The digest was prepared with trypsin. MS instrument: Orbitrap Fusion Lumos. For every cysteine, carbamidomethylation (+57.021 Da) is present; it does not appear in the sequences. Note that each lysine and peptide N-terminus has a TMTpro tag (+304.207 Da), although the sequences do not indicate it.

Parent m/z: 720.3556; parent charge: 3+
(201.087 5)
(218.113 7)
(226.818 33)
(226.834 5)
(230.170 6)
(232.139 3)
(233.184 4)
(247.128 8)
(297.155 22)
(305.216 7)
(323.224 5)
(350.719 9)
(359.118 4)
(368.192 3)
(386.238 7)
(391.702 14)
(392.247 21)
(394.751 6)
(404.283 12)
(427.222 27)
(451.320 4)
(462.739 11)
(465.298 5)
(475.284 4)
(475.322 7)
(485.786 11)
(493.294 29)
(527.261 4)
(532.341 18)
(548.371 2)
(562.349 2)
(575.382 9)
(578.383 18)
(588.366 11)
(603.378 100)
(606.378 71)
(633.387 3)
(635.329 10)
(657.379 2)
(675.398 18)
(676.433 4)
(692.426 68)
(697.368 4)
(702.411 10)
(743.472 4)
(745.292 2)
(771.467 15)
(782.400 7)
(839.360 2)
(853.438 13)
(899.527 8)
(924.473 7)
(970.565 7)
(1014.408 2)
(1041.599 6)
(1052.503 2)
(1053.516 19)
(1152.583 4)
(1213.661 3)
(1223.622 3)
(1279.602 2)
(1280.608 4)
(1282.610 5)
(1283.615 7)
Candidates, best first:
1) VAGAPAQAAGNNDLDNELD, probability 99%
Modified residues: only the fixed ones
Calculated monoisotopic mass: 2158.0463 Da
Mass error: -0.6 ppm
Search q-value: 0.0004
Order not shown by the fragments: P5-A6, G10-E17, L18-D19
Fragment matches: 247.128 y2 | 404.283 b1 | 475.322 b2 | 532.341 b3 | 603.378 b4 | 771.467 b6 | 899.527 b7 | 970.565 b8 | 1041.599 b9 | 575.382 a4 | 743.472 a6 | 297.155 internal-PAQ | 359.118 internal-DNE | 368.192 internal-APAQ | 305.216 tag ion